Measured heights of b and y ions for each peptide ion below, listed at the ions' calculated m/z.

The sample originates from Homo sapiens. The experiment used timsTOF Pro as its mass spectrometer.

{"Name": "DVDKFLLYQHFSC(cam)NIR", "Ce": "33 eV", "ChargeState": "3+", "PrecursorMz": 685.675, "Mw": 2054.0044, "peakList": [[325.1580,26.0,"y_5++"],[330.1296,11.1,"b_3"],[402.2459,23.1,"y_3"],[458.2245,34.6,"b_4"],[467.2216,63.0,"y_7++"],[531.2509,35.1,"y_8++"],[562.2766,40.4,"y_4"],[605.2930,83.6,"b_5"],[612.7826,46.6,"y_9++"],[630.3246,20.2,"b_10++"],[649.3086,100.0,"y_5"],[669.3246,38.5,"y_10++"],[703.8588,43.8,"b_11++"],[718.3770,82.2,"b_6"],[725.8666,35.1,"y_11++"],[747.3748,31.2,"b_12++"],[796.3770,47.6,"y_6"],[799.4008,66.4,"y_12++"],[831.4611,36.1,"b_7"],[863.4483,44.7,"y_13++"],[884.4116,14.9,"b_14++"],[920.9618,31.7,"y_14++"],[933.4360,41.8,"y_7"],[970.4960,35.1,"y_15++"],[994.5244,17.8,"b_8"],[1061.4945,9.6,"y_8"],[1122.5830,19.2,"b_9"],[1337.6420,10.6,"y_10"]]}

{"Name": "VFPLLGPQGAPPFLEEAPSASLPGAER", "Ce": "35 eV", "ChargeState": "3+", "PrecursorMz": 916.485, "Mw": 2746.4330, "peakList": [[247.1441,32.5,"b_2"],[344.1969,26.3,"b_3"],[432.2201,27.8,"y_4"],[457.2809,19.6,"b_4"],[492.7591,82.5,"y_10++"],[528.2776,68.6,"y_11++"],[529.2729,100.0,"y_5"],[570.3650,47.9,"b_5"],[627.3865,21.1,"b_6"],[642.3569,87.1,"y_6"],[713.8622,40.2,"y_14++"],[724.4392,16.5,"b_7"],[729.3890,34.0,"y_7"],[800.4261,28.3,"y_8"],[835.9229,31.4,"y_16++"],[852.4978,5.7,"b_8"],[884.4492,23.2,"y_17++"],[887.4581,47.4,"y_9"],[909.5193,12.4,"b_9"],[948.4785,12.9,"y_19++"],[980.5564,80.4,"b_10"],[984.5109,68.0,"y_10"],[1012.5078,5.7,"y_20++"],[1055.5480,27.3,"y_11"],[1077.6091,10.8,"b_11"],[1089.5449,27.8,"y_22++"],[1146.0869,30.9,"y_23++"],[1184.5906,5.2,"y_12"],[1426.7173,35.1,"y_14"],[1434.8143,15.5,"b_14"]]}

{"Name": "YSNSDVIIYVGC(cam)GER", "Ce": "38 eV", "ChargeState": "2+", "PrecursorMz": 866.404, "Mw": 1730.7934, "peakList": [[251.1026,55.9,"b_2"],[304.1616,52.7,"y_2"],[361.1830,18.1,"y_3"],[365.1456,42.5,"b_3"],[452.1776,30.7,"b_4"],[521.2137,45.7,"y_4"],[567.2045,100.0,"b_5"],[578.2351,81.1,"y_5"],[666.2729,100.0,"b_6"],[677.3035,54.3,"y_6"],[779.3570,47.2,"b_7"],[840.3669,35.4,"y_7"],[892.4411,32.3,"b_8"],[953.4509,68.5,"y_8"],[1055.5044,21.3,"b_9"],[1066.5350,80.3,"y_9"],[1154.5729,39.4,"b_10"],[1165.6034,7.9,"y_10"],[1280.6304,30.7,"y_11"],[1367.6624,42.5,"y_12"]]}

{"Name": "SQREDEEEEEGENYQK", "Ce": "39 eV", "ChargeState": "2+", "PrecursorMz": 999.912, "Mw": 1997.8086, "peakList": [[275.1714,95.0,"y_2"],[681.3203,48.3,"y_5"],[745.3111,61.7,"b_6"],[1003.3963,100.0,"b_8"],[1318.5029,65.0,"b_11"]]}

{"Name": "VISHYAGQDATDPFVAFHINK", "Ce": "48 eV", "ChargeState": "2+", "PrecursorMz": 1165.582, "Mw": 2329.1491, "peakList": [[600.3140,67.1,"b_5"],[658.3671,80.8,"y_5"],[671.3511,47.9,"b_6"],[971.4581,61.6,"b_9"],[1072.5939,100.0,"y_9"]]}

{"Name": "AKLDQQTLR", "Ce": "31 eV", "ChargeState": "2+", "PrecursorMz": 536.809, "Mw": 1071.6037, "peakList": [[288.2030,9.9,"y_2"],[313.2234,15.6,"b_3"],[389.2507,23.2,"y_3"],[428.2504,15.2,"b_4"],[517.3093,49.2,"y_4"],[645.3679,40.5,"y_5"],[684.3675,11.7,"b_6"],[760.3948,100.0,"y_6"],[785.4152,5.5,"b_7"],[873.4789,65.0,"y_7"],[898.4993,12.6,"b_8"],[1001.5738,12.6,"y_8"]]}